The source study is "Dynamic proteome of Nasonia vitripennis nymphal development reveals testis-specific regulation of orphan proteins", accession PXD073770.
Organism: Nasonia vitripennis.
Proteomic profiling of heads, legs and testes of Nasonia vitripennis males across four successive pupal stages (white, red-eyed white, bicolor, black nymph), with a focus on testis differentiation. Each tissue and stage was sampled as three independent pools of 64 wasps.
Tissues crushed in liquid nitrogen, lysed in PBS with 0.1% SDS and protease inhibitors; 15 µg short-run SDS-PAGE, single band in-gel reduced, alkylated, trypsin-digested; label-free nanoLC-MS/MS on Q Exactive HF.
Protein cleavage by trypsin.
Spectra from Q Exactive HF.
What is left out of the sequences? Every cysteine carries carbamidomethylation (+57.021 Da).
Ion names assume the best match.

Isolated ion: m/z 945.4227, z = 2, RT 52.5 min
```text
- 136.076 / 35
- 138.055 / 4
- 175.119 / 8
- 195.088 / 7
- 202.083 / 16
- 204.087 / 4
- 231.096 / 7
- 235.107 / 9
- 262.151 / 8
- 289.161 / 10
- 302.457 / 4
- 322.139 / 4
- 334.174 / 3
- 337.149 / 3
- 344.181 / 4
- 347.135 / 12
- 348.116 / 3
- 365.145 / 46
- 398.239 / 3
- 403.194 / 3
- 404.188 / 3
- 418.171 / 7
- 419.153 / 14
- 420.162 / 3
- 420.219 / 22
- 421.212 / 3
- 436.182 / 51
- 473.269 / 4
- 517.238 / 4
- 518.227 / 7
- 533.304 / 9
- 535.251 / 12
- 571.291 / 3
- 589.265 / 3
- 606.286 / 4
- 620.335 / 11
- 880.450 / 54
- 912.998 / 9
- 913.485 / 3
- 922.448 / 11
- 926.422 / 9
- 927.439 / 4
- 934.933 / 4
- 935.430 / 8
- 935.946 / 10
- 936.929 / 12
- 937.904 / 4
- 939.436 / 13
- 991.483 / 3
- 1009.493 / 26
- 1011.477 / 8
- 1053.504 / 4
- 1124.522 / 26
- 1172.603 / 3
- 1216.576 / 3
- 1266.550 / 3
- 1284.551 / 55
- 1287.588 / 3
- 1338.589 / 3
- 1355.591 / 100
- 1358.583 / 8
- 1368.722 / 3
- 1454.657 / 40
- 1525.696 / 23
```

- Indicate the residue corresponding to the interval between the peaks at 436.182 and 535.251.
  Here the gap is 99.069, a match for valine (V) with its residue mass of 99.068.

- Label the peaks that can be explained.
  175.119 [y1 +R]; 262.151 [y2 +S]; 420.219 [y4 +GT]; 533.304 [y5 +L]; 620.335 [y6 +S]; 880.450 [y8 +PY]; 1009.493 [y9 +E]; 1124.522 [y10 +D]; 1284.551 [y11 +C]; 1355.591 [y12 +A]; 1454.657 [y13 +V]; 1525.696 [y14 +A]; 202.083 [b2 +NS]; 365.145 [b3 +Y]; 436.182 [b4 +A]; 535.251 [b5 +V]; 606.286 [b6 +A]; 403.194 [y4-NH3]; 991.483 [y9-H2O]; 1266.550 [y11-H2O]; 347.135 [b3-H2O]; 348.116 [b3-NH3]; 418.171 [b4-H2O]; 419.153 [b4-NH3]; 517.238 [b5-H2O]; 518.227 [b5-NH3]; 589.265 [b6-NH3]; 337.149 [a3]; 235.107 [int(YA)]; 322.139 [int(SYA)]; 334.174 [int(YAV)]; 136.076 [immonium Y]

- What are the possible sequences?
  NSYAVACDEPYSLGTSR
How sure: 99%

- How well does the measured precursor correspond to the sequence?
  Calculation gives m/z 945.4203, hence an error of +2.5 ppm.

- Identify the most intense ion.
  Assignment for m/z 1355.591: y12, i.e. the last 12 residues (ACDEPYSLGTSR), charge 1+.

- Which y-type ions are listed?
  y1, y2, y4, y5, y6, y8, y9, y10, y11, y12, y13 and y14.